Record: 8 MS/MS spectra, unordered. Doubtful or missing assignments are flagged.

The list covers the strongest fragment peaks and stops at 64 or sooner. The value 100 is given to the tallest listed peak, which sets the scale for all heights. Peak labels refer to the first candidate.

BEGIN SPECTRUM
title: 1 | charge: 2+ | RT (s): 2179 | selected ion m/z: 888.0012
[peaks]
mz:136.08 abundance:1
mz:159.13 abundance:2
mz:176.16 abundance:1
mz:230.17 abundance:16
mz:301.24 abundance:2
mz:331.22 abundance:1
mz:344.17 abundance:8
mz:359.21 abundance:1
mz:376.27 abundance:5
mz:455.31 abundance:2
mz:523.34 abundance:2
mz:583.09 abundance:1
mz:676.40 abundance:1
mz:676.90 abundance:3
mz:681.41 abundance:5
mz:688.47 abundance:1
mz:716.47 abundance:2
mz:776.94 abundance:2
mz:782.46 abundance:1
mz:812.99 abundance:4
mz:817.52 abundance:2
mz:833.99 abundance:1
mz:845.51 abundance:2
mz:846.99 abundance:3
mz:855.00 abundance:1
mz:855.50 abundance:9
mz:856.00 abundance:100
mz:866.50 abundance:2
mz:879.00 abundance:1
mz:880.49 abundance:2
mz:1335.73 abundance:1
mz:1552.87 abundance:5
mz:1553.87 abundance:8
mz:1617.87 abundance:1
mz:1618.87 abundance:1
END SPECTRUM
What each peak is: y1 +K[TMT6plex] at 376.27, y2 +F at 523.34, y4 +SA at 681.41, y5 +T at 782.46, b1 +[TMT6plex]-E at 359.21, b2 +K[TMT6plex] at 716.47, b3 +E at 845.51, a1 at 331.22, a2 at 688.47, a3 at 817.52, p-CH4SO 2+ at 855.50, p-NH3 2+ at 879.00, cleaved tag at 230.17, p-CH4SO 2+ isotope at 856.00
Interpretation: [TMT6plex]-EK[TMT6plex]EM[Oxidation]TSAFK[TMT6plex] with an M+1 precursor
Confidence in the match: very likely, 90%

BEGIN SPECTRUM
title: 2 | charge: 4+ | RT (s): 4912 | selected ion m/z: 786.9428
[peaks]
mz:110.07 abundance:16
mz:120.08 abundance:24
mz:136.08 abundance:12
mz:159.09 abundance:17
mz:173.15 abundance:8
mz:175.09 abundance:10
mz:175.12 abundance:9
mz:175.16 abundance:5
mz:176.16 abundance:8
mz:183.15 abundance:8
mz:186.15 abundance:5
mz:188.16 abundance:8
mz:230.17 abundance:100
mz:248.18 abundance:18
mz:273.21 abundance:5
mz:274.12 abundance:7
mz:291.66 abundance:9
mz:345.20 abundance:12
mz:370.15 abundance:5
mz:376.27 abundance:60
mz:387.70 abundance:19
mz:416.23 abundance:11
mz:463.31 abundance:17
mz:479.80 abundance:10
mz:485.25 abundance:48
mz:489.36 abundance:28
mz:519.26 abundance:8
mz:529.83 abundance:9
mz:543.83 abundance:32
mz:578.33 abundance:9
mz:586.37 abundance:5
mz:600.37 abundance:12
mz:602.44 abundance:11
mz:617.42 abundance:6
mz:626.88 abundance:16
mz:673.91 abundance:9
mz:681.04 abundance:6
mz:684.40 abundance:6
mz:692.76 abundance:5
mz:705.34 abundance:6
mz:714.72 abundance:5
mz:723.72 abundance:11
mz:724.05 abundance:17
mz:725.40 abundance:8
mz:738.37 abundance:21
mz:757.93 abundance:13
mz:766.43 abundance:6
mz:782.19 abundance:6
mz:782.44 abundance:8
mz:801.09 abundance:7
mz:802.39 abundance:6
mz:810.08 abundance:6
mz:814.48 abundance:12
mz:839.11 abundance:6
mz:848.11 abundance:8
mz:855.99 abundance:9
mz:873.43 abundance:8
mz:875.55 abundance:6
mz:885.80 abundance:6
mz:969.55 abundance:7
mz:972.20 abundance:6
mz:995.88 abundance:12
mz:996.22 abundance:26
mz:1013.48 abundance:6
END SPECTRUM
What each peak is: y1 +K[TMT6plex] at 376.27, y2 +L at 489.36, y3 +L at 602.44, y5 +C[Carbamidomethyl]L at 875.55, b1 +[TMT6plex]-D at 345.20, b3 +SS at 519.26, b4 +W at 705.34, b12 3+ at 723.72, b14 3+ +VC[Carbamidomethyl] at 810.08, p-NH3 4+ at 782.19, imm F at 120.08, imm W at 159.09, cleaved tag at 230.17, b12 3+ isotope at 724.05, p-NH3 4+ isotope at 782.44
Interpretation: [TMT6plex]-DSSWFSEQK[TMT6plex]K[TMT6plex]EEVC[Carbamidomethyl]LLLK[TMT6plex] with an M+2 precursor
Confidence in the match: very likely, 95%
Other candidates: [TMT6plex]-DSSWFSEQ[Deamidated]K[TMT6plex]K[TMT6plex]EEVC[Carbamidomethyl]LLLK[TMT6plex] with an M+1 precursor - long shot, 5%
The 1 Da shift has two readings: isotope or deamidation.

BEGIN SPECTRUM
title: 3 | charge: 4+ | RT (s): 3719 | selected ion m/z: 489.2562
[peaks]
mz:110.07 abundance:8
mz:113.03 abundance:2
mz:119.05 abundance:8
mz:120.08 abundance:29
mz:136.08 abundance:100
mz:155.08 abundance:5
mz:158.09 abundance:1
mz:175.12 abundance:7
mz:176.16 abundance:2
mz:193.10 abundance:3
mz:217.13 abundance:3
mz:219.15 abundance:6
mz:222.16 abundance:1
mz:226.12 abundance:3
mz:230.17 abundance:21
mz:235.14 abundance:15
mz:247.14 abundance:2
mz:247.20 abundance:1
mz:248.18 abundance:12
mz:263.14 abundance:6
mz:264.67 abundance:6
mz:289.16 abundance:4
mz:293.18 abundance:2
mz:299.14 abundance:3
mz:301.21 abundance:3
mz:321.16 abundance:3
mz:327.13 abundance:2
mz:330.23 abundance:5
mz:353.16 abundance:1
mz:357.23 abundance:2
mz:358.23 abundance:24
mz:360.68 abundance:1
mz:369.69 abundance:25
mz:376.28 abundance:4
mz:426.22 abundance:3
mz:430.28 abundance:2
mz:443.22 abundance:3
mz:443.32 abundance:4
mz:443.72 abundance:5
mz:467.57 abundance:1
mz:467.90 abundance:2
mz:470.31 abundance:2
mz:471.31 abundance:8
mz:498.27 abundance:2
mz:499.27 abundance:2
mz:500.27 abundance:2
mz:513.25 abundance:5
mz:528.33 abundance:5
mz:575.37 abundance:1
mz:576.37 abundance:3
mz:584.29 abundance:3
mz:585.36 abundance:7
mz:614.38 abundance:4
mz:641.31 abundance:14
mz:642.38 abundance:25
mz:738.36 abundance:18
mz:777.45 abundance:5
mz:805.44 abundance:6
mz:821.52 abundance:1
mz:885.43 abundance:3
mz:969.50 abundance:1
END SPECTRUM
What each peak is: y1 +R at 175.12, y2 +N at 289.16, y3 +H at 426.22, y4 +S at 513.25, y5 +A at 584.29, y6 +G at 641.31, y6 2+ at 321.16, y7 +P at 738.36, y7 2+ at 369.69, y8 +F at 885.43, y8 2+ at 443.22, b1 +[TMT6plex]-Q at 358.23, b2 +L at 471.31, b3 +G at 528.33, b4 +G at 585.36, b5 +G at 642.38, b6 +Y at 805.44, y1-NH3 at 158.09, y7-H2O 2+ at 360.68, a1 at 330.23, a2 at 443.32, a5 at 614.38, a6 at 777.45, int. PG at 155.08, int. VF-CO at 219.15, int. PGA at 226.12, int. YV-CO at 235.14, int. VF at 247.14, int. YV at 263.14, int. YY-CO at 299.14, int. YY at 327.13, int. GASH at 353.16, imm H at 110.07, imm F at 120.08, imm Y at 136.08, cleaved tag at 230.17, y8 2+ isotope at 443.72
Interpretation: [TMT6plex]-QLGGGYYVFPGASHNR with an M+2 precursor
Confidence in the match: near certain, 99%

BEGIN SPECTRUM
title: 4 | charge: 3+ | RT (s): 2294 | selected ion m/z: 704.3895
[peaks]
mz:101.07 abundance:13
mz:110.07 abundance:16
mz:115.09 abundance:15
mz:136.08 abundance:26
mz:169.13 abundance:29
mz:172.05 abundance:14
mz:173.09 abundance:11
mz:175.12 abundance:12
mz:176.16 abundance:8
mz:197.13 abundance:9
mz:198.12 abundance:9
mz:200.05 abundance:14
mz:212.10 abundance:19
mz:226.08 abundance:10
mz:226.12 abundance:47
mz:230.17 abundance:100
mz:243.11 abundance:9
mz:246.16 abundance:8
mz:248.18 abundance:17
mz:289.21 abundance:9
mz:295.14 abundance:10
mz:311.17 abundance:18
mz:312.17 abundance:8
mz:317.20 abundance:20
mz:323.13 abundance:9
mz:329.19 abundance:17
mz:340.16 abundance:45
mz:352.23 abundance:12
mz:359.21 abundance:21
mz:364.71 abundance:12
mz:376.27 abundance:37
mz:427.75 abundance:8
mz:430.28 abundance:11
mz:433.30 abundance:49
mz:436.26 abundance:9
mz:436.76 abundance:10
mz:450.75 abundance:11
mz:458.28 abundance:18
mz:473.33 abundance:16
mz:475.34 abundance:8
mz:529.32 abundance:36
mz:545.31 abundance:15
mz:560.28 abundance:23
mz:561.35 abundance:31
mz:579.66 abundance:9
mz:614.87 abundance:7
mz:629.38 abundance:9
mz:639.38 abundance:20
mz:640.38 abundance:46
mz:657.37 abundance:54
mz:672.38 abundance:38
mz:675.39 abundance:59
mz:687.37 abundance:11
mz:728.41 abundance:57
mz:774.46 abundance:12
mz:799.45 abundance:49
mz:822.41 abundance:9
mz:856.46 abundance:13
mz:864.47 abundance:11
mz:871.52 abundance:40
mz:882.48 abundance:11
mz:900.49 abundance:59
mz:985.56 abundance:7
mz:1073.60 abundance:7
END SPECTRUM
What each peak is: y1 +K[TMT6plex] at 376.27, y2 +G at 433.30, y3 +Q at 561.35, y4 +N at 675.39, y5 +V at 774.46, y6 +P at 871.52, y6 2+ at 436.26, y7 +N at 985.56, b1 +[TMT6plex]-E at 359.21, b2 +V at 458.28, b3 +A at 529.32, b4 +Q at 657.37, b5 +A at 728.41, b6 +A at 799.45, b7 +T at 900.49, y6-NH3 2+ at 427.75, b7-H2O at 882.48, a2 at 430.28, a4 at 629.38, int. PV-CO at 169.13, int. AT at 173.09, int. PV at 197.13, int. PQ-CO at 198.12, int. NP at 212.10, int. PQ at 226.12, int. QN at 243.11, int. NPV at 311.17, int. PQN at 340.16, imm Q at 101.07, cleaved tag at 230.17, y6 2+ isotope at 436.76
Interpretation: [TMT6plex]-EVAQAATPQNPVNQGK[TMT6plex] with an M+1 precursor
Confidence in the match: very likely, 95%

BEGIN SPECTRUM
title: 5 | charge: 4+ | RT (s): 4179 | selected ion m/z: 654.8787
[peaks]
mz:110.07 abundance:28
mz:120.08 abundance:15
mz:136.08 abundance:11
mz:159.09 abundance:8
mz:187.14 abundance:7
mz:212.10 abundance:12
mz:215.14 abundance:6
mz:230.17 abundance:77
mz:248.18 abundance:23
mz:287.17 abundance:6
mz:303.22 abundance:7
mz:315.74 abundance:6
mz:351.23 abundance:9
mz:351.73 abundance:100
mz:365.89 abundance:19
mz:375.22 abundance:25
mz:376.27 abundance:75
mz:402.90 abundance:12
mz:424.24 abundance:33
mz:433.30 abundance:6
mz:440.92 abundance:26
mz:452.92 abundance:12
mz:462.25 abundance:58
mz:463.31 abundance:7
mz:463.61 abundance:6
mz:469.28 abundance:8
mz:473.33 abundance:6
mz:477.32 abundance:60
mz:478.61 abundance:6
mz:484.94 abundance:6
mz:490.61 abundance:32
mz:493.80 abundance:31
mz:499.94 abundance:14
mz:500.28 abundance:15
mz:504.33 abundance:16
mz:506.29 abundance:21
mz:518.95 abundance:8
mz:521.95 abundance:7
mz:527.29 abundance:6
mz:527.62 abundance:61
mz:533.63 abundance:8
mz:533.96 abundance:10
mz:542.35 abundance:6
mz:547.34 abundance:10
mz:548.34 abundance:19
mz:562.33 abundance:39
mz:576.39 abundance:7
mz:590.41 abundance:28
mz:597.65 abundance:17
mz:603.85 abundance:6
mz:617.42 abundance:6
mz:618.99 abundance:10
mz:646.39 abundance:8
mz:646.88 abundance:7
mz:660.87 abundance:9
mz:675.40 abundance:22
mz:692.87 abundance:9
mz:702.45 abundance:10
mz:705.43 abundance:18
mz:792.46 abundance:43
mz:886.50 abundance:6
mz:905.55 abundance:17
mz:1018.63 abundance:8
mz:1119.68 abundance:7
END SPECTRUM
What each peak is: y1 +K[TMT6plex] at 376.27, y2 +T at 477.32, y3 +I at 590.41, y4 +D at 705.43, y5 +S at 792.46, y6 +L at 905.55, y7 +L at 1018.63, y8 +T at 1119.68, b2 +[TMT6plex]-K[TMT6plex]N[Deamidated] at 702.45, b2 2+ at 351.73, b6 2+ at 493.80, b7 2+ +H at 562.33, b7 3+ at 375.22, b8 3+ +M[Oxidation] at 424.24, b9 2+ +N at 692.87, b9 3+ at 462.25, b10 3+ +I at 499.94, b11 3+ +T at 533.63, int. IT-CO at 187.14, int. IT at 215.14, imm H at 110.07, cleaved tag at 230.17, b10 3+ isotope at 500.28, b11 3+ isotope at 533.96
Interpretation: [TMT6plex]-K[TMT6plex]N[Deamidated]GGLGHM[Oxidation]NITLLSDITK[TMT6plex]
Confidence in the match: near certain, 99%

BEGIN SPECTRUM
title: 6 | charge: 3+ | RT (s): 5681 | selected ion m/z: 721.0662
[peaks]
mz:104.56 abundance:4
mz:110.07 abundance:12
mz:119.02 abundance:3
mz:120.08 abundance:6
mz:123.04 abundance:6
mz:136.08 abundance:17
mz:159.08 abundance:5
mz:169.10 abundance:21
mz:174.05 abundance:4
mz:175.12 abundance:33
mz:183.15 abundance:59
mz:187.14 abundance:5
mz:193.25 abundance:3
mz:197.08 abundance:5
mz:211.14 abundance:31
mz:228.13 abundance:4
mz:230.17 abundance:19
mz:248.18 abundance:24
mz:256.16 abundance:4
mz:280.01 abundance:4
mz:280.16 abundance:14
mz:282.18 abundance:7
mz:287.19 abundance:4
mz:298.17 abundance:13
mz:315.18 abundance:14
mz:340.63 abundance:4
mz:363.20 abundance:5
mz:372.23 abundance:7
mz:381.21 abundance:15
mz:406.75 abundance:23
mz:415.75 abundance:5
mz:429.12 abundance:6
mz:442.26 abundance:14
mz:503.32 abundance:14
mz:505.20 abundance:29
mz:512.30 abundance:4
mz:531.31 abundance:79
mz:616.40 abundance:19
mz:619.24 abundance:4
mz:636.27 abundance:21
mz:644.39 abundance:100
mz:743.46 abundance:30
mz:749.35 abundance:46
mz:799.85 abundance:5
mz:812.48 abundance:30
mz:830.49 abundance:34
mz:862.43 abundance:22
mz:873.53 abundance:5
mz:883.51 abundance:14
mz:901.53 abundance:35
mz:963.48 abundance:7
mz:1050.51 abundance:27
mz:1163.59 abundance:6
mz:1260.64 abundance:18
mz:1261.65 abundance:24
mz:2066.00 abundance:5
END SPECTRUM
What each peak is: y1 +R at 175.12, y4 +NW[Dioxidation]E at 636.27, y5 +I at 749.35, y6 +I at 862.43, y7 +T at 963.48, y8 +S at 1050.51, y9 +L at 1163.59, y10 +P at 1260.64, b1 +[TMT6plex]-G at 287.19, b3 +PF at 531.31, b4 +L at 644.39, b5 +V at 743.46, b6 +S at 830.49, b7 +A at 901.53, y3-NH3 at 505.20, y4-NH3 at 619.24, b6-H2O at 812.48, b7-H2O at 883.51, a3 at 503.32, a4 at 616.40, a7 at 873.53, int. SA at 159.08, int. AP at 169.10, int. PL-CO at 183.15, int. PL at 211.14, int. IN at 228.13, int. PLS-H2O at 280.16, int. APL at 282.18, int. PLS at 298.17, int. TIIN at 442.26, int. PLSTI at 512.30, imm F at 120.08, cleaved tag at 230.17, y10 isotope at 1261.65
Interpretation: [TMT6plex]-GPFLVSAPLSTIINW[Dioxidation]ER
Confidence in the match: very likely, 90%

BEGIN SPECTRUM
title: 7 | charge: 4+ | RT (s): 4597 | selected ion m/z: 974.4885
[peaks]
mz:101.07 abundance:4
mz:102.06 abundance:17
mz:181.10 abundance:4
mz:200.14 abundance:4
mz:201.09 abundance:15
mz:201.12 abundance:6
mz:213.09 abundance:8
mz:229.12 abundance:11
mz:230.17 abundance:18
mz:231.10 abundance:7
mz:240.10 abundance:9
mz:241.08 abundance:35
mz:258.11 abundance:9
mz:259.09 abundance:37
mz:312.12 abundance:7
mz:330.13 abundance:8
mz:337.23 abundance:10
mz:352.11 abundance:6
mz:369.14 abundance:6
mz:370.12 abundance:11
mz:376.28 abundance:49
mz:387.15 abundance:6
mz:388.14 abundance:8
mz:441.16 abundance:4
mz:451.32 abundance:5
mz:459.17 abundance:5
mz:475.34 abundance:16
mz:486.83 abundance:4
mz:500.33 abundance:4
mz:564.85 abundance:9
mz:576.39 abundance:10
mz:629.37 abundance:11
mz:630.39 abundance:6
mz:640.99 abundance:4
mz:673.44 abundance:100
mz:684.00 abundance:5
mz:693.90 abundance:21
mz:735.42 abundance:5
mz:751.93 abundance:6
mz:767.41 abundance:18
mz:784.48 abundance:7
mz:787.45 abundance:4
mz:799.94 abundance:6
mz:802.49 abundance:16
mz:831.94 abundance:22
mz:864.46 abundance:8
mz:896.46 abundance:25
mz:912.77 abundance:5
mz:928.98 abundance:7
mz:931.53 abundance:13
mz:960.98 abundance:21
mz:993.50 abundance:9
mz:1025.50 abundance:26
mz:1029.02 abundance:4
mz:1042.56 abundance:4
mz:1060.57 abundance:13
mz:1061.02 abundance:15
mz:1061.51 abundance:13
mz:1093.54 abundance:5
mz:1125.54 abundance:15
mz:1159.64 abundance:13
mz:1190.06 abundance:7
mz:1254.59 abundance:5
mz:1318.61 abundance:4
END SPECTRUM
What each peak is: y1 +K[TMT6plex] at 376.28, y2 +V at 475.34, y3 +T at 576.39, y4 +P at 673.44, y4 2+ at 337.23, y5 +E at 802.49, y6 +E at 931.53, y7 +E at 1060.57, y8 +V at 1159.64, b5 2+ at 500.33, b6 2+ +E at 564.85, b7 2+ +E at 629.37, b8 2+ +E at 693.90, b9 2+ +M[Oxidation] at 767.41, b10 2+ +E at 831.94, b11 2+ +E at 896.46, b12 2+ +E at 960.98, b13 2+ +E at 1025.50, b14 2+ +A at 1061.02, b15 2+ +E at 1125.54, b16 2+ +E at 1190.06, b17 2+ +E at 1254.59, b18 2+ +Q at 1318.61, y5-H2O at 784.48, y7-H2O at 1042.56, int. AE at 201.09, int. TV at 201.12, int. EV at 229.12, int. EE-CO at 231.10, int. EQ-H2O at 240.10, int. EE-H2O at 241.08, int. EQ at 258.11, int. EE at 259.09, int. EEA-H2O at 312.12, int. EEA at 330.13, int. EEQ-H2O at 369.14, int. EEE-H2O at 370.12, int. EEQ at 387.15, int. EEE at 388.14, int. EEEA at 459.17, imm Q at 101.07, imm E at 102.06, cleaved tag at 230.17
Interpretation: [TMT6plex]-IK[TMT6plex]AEVEEEM[Oxidation]EEEEAEEEQVVEEEPTVK[TMT6plex] with an M+1 precursor
Confidence in the match: toss-up, 60%
Other candidates: [TMT6plex]-IK[TMT6plex]AEVEEEM[Oxidation]EEEEAEEEQ[Deamidated]VVEEEPTVK[TMT6plex] - toss-up, 40%
The 1 Da shift has two readings: isotope or deamidation.

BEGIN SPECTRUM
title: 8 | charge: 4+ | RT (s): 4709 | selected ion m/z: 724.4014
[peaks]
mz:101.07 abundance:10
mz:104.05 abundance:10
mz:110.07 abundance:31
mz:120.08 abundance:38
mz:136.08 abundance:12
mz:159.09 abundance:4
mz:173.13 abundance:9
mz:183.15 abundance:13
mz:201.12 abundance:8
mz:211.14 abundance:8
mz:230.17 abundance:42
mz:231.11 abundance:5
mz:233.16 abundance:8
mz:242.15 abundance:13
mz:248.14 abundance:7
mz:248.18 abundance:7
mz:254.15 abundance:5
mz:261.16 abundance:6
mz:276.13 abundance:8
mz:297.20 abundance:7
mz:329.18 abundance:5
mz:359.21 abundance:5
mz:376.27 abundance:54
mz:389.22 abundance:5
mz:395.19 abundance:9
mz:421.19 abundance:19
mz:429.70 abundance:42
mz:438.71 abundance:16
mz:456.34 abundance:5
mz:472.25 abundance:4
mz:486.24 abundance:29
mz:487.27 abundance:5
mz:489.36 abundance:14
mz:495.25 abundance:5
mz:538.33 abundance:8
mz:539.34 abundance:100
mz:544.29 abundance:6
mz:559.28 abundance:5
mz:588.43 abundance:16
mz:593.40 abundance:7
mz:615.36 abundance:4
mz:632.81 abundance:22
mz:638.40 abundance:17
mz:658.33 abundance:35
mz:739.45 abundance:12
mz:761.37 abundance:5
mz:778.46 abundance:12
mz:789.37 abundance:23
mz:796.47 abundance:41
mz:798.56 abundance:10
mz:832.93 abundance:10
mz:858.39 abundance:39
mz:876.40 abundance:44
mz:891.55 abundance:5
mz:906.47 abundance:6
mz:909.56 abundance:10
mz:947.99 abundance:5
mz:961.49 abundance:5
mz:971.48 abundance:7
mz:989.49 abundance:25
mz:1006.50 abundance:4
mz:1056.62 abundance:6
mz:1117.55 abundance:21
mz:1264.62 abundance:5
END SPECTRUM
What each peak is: y1 +K[TMT6plex] at 376.27, y2 +L at 489.36, y3 +V at 588.43, y5 +PI at 798.56, b4 at 615.36, b7 +FED at 1006.50, b10 2+ +K[TMT6plex]WD at 832.93, b11 2+ +F at 906.47, b12-NH3 2+ at 971.48, int. SLQ at 329.18, int. LQF at 389.22, imm Q at 101.07, imm M at 104.05, imm H at 110.07, imm F at 120.08, imm W at 159.09, cleaved tag at 230.17
Interpretation: [TMT6plex]-GSLQFEDK[TMT6plex]WDFM[Oxidation]HPIVLK[TMT6plex] with an M+1 precursor
Confidence in the match: very likely, 85%

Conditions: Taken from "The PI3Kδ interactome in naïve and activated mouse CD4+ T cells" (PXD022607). Organism of origin: Mus musculus. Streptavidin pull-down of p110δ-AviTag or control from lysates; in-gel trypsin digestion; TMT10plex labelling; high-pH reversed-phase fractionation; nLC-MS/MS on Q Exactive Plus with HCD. Sample conditions: material: CD4+ T cell blasts; extract: streptavidin affinity purification; mixed: p110δ-AviTag vs control pull-down, unstimulated vs TCR-stimulated. The digesting enzyme was trypsin. The instrument was Q Exactive Plus, and the fragmentation method was HCD.